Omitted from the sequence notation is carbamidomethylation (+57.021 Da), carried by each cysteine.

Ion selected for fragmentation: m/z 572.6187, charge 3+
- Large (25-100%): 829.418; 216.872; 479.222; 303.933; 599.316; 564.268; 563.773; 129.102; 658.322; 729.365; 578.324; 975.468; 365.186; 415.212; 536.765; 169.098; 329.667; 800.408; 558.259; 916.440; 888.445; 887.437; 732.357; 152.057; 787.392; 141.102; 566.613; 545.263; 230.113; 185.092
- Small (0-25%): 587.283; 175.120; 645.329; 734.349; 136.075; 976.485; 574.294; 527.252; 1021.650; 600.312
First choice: RASGSAGAAASPSAAAAGER (probable)
Mods: none
Formula: C67H114N26O27
Theoretical neutral mass: 1714.8347 Da
Bond coverage: 9 of 19
Stretches of unproven order: R1-G7, A15-E19
Identified fragments:
y1	175.120
AAS internal	230.113
b8(2+)	329.667
b9(2+)	365.186
y9(2+)	415.212
b13-H2O(2+)	527.252
p-H2O(3+)	566.613
y6	574.294
b7	587.283
y7	645.329
b8	658.322
b9	729.365
y8	732.357
b10	800.408
y9	829.418
b11	887.437
y10	916.440
Apparently also in the isolation window: APSTSTPEPTR (2+, m/z 572.29): b2 169.098, y5 599.316, y7 787.392, y8 888.445, y9 975.468

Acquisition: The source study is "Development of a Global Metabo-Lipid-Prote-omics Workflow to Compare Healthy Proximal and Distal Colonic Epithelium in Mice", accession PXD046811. Species of origin: Mus musculus. Conditions of this sample: genotype: wild type; health: healthy. Protein digestion was performed with trypsin. MS/MS on Q Exactive HF-X, fragmentation by HCD.